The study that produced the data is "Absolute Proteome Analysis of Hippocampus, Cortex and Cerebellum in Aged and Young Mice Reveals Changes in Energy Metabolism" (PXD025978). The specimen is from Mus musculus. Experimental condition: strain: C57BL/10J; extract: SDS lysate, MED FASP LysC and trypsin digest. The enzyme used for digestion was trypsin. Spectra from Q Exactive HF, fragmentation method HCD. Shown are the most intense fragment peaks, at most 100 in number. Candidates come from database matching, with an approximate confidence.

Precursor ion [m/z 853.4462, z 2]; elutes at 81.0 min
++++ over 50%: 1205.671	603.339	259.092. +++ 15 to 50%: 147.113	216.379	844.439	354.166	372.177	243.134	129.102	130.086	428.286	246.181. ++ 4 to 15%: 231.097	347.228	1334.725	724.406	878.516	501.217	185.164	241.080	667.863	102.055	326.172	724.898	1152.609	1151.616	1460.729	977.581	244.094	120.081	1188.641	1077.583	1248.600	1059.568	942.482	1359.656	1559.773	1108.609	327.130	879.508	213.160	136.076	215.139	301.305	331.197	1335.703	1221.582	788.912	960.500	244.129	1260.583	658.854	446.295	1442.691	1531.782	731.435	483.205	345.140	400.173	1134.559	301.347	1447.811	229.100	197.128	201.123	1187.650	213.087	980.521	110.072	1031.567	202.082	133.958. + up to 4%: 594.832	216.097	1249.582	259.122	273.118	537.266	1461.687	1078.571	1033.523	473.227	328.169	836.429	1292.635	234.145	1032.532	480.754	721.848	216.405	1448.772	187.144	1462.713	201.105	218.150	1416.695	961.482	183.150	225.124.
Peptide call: EELEPMVFREVTVK
How sure: 99%
Modified residues: none | Formula: C76H124N18O24S | Mass error: +1.3 ppm | Protein match: Prolyl endopeptidase (Prep, Q9QUR6) | Protein positions: 415-428 | Protein's organism: Mus musculus | Residues whose order the peaks leave open: R9-E10
Assignments:
1205.67 → y10
603.34 → y10²⁺
259.09 → b2
147.11 → y1
844.44 → precursor-H2O²⁺
354.17 → b3-H2O
372.18 → b3
243.13 → internal EL
129.10 → y1-H2O
130.09 → y1-NH3
428.29 → y4-H2O
246.18 → y2
231.10 → a2
347.23 → y3
1334.73 → y11
724.41 → y12²⁺
878.52 → y7
501.22 → b4
241.08 → b2-H2O
667.86 → y11²⁺
102.06 → a1
1460.73 → b12
977.58 → y8
120.08 → imm. F
1188.64 → y10-NH3
1359.66 → b11
1559.77 → b13
1108.61 → y9
215.14 → internal EL-CO
788.91 → y13²⁺
1260.58 → b10
658.85 → y11-H2O²⁺
446.30 → y4
1442.69 → b12-H2O
1531.78 → a13
731.44 → y6
483.21 → b4-H2O
1447.81 → y12
229.10 → internal PM
201.12 → internal VT
1187.65 → y10-H2O
594.83 → y10-NH3²⁺
473.23 → a4
328.17 → internal PMV
721.85 → b12-H2O²⁺
201.11 → internal PM-CO
225.12 → internal EL-H2O
Probable second peptide in the scan: NETLGGTCLNVGCIPSK [z=2] - y2 234.15, b2 244.09, y3 331.20, b3 345.14, y11 1134.56, y13 1248.60